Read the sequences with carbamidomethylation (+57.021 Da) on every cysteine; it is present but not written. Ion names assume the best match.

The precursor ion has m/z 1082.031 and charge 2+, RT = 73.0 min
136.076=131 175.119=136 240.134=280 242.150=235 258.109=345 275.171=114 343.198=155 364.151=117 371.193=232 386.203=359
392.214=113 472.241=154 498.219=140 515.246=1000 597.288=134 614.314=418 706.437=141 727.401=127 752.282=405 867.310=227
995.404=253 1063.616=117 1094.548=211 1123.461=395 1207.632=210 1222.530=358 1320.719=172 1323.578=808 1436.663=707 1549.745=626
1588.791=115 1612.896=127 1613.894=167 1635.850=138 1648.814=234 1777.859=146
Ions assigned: 175.119 = y1 | 752.282 = y5 | 867.310 = y6 | 995.404 = y7 | 1123.461 = y8 | 1222.530 = y9 | 1323.578 = y10 | 1436.663 = y11 | 1549.745 = y12 | 1648.814 = y13 | 1777.859 = y14 | 386.203 = b3 | 515.246 = b4 | 614.314 = b5 | 727.401 = b6 | 240.134 = b2-H2O | 498.219 = b4-NH3 | 597.288 = b5-NH3 | 242.150 = int(LQ) | 258.109 = int(QE) | 371.193 = int(LQE)
Sequence: [Carbamyl]-TLQEVLLTVQKDCQCER, probability 0.99
Calculated monoisotopic mass: 2162.0460 Da
Matched intensity: 78%
Bonds covered: 11 of 16
Species: Homo sapiens
Measured neutral mass: 2162.047 Da
Order taken from the database: T1-Q3, C13-E16

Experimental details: This sample is of Homo sapiens origin. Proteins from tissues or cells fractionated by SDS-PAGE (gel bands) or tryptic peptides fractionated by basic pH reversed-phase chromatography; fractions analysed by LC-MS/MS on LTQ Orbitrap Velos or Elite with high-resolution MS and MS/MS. Sample conditions: clinical group: histologically normal; time: adult; material: natural killer cells; extract: basic reversed-phase peptide fractionation; method: basic reversed-phase fractionation, LTQ Orbitrap Elite; fraction: 20. The spectra were recorded with HCD fragmentation.